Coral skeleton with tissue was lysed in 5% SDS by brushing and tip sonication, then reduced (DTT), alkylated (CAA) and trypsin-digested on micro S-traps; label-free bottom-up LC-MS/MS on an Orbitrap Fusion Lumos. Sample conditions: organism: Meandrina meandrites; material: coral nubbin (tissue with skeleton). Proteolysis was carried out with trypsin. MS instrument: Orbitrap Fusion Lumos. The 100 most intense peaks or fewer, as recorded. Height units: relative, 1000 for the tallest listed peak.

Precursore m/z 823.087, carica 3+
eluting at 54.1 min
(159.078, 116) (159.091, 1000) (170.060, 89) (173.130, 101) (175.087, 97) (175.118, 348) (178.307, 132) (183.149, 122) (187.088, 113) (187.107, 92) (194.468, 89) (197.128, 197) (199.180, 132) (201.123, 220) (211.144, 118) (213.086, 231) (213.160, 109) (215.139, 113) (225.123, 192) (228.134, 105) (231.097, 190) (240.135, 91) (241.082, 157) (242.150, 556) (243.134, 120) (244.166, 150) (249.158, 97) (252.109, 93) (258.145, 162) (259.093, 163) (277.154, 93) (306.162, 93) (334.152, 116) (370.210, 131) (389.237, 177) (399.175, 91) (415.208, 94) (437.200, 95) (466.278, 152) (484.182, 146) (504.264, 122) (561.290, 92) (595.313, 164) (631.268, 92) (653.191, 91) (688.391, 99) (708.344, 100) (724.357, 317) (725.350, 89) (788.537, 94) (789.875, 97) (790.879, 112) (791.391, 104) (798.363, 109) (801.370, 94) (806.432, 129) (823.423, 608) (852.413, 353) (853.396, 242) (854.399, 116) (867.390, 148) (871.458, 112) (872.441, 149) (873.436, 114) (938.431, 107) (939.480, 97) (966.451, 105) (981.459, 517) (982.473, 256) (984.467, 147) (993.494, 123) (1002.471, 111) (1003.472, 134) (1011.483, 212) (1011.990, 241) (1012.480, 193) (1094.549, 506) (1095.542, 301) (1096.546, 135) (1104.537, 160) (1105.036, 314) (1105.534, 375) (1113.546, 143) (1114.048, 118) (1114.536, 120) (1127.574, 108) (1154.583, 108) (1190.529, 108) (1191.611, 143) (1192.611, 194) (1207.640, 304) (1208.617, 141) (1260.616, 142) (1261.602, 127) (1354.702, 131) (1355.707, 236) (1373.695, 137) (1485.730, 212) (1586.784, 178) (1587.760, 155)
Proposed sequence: LQQLFNHTMFILEQEEYRK - 0.99
Molecular formula: C112H171N29O32S
Precursor neutral mass: 2466.239 Da
Order not fixed by the main ion series: L1-Q2, L4-H7, Y17-K19
Peaks accounted for: y3 at 466.278 | y4 at 595.313 | y5 at 724.357 | y6 at 852.413 | y7 at 981.459 | y8 at 1094.549 | y9 at 1207.640 | y10 at 1354.702 | y11 at 1485.730 | y12 at 1586.784 | b2 at 242.150 | b3 at 370.210 | b9 at 1113.546 | b10 at 1260.616 | b11 at 1373.695 | b14²⁺ at 872.441 | y15-NH3²⁺ at 984.467 | y17-H2O²⁺ at 1104.537 | y17-NH3²⁺ at 1105.036 | b2-NH3 at 225.123 | b11-H2O at 1355.707 | internal-FNH at 399.175 | y8 M+1 at 1095.542 | y8 M+2 at 1096.546 | y17-NH3²⁺ M+1 at 1105.534